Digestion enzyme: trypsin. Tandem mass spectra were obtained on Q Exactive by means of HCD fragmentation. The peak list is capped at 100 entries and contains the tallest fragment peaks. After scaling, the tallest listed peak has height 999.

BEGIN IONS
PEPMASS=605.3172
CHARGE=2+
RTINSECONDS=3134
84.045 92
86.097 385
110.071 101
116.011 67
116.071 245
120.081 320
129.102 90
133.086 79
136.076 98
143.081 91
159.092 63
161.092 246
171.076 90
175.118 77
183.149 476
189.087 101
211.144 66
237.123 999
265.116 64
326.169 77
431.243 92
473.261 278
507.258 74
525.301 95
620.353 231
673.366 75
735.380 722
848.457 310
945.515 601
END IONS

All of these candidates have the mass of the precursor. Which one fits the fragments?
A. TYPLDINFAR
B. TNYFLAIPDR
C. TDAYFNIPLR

TYPLDINFAR, choice A.

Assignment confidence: 99%
Peak labels: 86.097 [imm. L/I] | 120.081 [imm. F] | 136.076 [imm. Y] | 175.118 [y1] | 183.149 [internal PL-CO] | 211.144 [internal PL] | 237.123 [a2] | 265.116 [b2] | 326.169 [internal PLD] | 473.261 [y8(2+)] | 507.258 [y4] | 620.353 [y5] | 735.380 [y6] | 848.457 [y7] | 945.515 [y8]